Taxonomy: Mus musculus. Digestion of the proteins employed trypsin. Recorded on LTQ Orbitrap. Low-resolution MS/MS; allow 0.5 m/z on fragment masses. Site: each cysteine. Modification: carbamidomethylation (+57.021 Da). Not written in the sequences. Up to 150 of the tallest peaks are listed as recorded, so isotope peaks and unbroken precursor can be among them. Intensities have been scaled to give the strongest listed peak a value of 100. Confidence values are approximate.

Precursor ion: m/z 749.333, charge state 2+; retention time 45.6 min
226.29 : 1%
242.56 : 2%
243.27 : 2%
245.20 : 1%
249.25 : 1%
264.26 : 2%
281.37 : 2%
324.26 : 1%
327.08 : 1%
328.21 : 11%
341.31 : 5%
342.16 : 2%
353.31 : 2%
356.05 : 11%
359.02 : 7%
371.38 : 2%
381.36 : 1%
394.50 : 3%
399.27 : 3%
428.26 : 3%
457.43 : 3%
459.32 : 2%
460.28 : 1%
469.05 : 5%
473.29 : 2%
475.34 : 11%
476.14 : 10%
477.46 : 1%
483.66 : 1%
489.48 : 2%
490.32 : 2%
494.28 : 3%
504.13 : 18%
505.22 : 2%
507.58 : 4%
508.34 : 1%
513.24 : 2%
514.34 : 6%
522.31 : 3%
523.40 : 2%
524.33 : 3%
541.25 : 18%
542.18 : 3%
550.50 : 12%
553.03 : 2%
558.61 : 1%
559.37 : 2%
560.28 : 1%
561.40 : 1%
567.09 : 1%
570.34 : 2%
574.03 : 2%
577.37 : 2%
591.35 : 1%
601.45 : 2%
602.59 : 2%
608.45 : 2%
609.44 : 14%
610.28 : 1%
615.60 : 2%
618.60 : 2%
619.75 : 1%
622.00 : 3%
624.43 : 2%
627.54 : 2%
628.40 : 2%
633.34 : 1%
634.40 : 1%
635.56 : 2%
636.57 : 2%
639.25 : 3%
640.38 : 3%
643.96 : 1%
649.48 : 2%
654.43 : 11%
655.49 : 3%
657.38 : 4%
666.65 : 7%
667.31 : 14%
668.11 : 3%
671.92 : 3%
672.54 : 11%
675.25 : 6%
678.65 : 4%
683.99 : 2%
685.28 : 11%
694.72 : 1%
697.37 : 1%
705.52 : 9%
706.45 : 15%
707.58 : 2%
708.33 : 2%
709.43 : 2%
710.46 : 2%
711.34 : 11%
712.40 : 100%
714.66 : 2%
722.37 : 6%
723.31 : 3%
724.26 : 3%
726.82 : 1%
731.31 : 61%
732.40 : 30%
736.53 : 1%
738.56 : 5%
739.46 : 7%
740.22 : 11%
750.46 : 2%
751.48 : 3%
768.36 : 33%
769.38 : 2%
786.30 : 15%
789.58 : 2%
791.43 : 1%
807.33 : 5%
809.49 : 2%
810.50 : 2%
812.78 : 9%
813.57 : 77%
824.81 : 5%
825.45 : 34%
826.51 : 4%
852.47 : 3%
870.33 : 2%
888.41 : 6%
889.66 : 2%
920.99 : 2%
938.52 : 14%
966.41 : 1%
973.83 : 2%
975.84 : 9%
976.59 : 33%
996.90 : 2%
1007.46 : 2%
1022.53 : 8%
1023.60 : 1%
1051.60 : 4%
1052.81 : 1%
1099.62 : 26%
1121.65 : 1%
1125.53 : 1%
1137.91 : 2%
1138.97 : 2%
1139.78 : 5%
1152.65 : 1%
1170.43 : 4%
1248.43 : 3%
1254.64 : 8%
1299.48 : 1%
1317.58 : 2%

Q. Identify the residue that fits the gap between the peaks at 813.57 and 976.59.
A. They sit 163.02 apart, and that matches tyrosine (Y) (residue mass 163.06).

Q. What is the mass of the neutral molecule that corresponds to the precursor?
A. With 1.00728 as the proton mass, (m/z − 1.00728) × 2 = 1496.651 Da.

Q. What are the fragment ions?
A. 328.21 (y2 +FR[Label:13C(6)]) | 514.34 (y4 +GE) | 712.40 (y6 +PT) | 813.57 (y7 +T) | 976.59 (y8 +Y) | 1254.64 (y10 +DY) | 522.31 (b4) | 685.28 (b5 +Y) | 786.30 (b6 +T) | 1170.43 (b10) | 1317.58 (b11 +F) | 504.13 (b4-H2O) | 667.31 (b5-H2O) | 768.36 (b6-H2O) | 494.28 (a4) | 657.38 (a5) | 740.22 (parent-H2O²⁺)

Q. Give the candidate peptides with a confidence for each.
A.
#1 ENDYYTPTGEFR[Label:13C(6)], probability 99%

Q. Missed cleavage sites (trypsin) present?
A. No, none.

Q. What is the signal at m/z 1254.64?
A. Peak at m/z 1254.64, assigned y10: the last 10 residues (DYYTPTGEFR), charge 1+.

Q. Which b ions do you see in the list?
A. b4, b5, b6, b10 and b11.